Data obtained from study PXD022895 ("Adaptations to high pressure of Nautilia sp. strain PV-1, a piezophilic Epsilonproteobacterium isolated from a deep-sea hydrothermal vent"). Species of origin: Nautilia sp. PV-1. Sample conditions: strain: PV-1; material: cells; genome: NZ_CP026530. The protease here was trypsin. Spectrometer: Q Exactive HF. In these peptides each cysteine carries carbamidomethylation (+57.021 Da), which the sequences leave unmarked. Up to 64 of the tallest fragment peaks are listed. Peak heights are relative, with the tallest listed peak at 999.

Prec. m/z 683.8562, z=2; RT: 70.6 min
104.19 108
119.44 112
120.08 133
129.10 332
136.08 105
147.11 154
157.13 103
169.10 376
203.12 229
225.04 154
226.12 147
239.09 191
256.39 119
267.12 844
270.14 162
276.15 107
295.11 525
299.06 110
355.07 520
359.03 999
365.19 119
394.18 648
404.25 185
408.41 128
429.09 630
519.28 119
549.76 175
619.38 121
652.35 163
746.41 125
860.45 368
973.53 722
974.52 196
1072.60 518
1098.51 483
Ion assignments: 267.12 a2; 973.53 y8; 394.18 b3; 295.11 b2; 1072.60 y9; 860.45 y7; 129.10 y1-18; 404.25 y3; 147.11 y1; 120.08 imm. F; 746.41 y6; 519.28 y4; 365.19 y6-17(2+); 276.15 y2
Interpretation: M[Oxidation]FVLNNIDKEK
Chance of being right: 0.99
Other contenders: none
Modified residues: oxidation on M1 | Calculated monoisotopic mass: 1365.6962 Da | Mass error: +1.2 ppm | Matched intensity: 48% | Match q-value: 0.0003 | Protein: Acid-resistance membrane protein (NAMH_0222, B9L7N9) | Residues: 1-11 | Measured neutral mass: 1365.698 Da | Residues the ladder does not order: M1-F2, N6-I7